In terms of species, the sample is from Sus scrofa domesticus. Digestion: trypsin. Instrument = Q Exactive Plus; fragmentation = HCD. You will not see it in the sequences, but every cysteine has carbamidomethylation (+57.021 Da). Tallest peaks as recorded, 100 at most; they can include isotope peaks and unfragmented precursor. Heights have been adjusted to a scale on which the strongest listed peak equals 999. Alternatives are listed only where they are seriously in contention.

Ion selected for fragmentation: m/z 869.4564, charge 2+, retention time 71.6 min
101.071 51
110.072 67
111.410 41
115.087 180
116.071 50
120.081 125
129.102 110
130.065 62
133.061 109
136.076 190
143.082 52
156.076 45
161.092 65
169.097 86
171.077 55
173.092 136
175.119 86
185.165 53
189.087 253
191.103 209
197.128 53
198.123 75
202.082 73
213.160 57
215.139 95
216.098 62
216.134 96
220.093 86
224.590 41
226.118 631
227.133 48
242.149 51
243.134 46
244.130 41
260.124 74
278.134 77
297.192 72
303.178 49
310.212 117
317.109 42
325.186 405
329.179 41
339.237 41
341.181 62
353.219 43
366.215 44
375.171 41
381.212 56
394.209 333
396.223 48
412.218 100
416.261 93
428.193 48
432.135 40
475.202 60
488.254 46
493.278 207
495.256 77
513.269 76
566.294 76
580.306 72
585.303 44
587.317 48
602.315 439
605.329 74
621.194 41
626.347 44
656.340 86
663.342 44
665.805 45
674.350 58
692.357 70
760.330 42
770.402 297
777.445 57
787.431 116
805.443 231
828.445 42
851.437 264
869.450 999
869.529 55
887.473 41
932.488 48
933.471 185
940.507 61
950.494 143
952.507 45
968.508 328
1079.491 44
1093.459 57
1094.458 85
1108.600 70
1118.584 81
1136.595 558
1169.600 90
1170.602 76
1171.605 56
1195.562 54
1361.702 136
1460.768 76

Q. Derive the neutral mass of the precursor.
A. 1736.898 Da, the result of (m/z minus 1.00728) times 2.

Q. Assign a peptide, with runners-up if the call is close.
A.
- SKLEFSIYPAPQVSTA, very high

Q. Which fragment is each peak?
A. 191.103 y2+; 278.134 y3+; 602.315 y6+; 770.402 y8+; 933.471 y9+; 216.134 b2+; 605.329 b5+; 692.357 b6+; 805.443 b7+; 968.508 b8+; 1136.595 b10+; 1361.702 b12+; 1460.768 b13+; 173.092 y2-H2O+; 260.124 y3-H2O+; 198.123 b2-H2O+; 587.317 b5-H2O+; 674.350 b6-H2O+; 787.431 b7-H2O+; 950.494 b8-H2O+; 1118.584 b10-H2O+; 777.445 a7+; 940.507 a8+; 1108.600 a10+; 869.450 precursor++; 325.186 int(PQV); 394.209 int(PAPQ); 396.223 int(APQV); 412.218 int(PQVS); 493.278 int(PAPQV); 513.269 int(PQVST); 580.306 int(PAPQVS); 101.071 imm Q; 120.081 imm F; 136.076 imm Y

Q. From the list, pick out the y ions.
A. y2, y3, y6, y8 and y9.

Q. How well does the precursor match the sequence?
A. Since the calculated m/z is 869.4565, the error works out to -0.1 ppm.

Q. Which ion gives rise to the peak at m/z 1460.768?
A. The peak at m/z 1460.768 belongs to b13+, i.e. the first 13 residues (SKLEFSIYPAPQV), charge 1+.

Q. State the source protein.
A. Tubulin alpha-1A chain (TUBA1A, P02550), residues 165 to 180 (other genes whose proteins hold it: 46).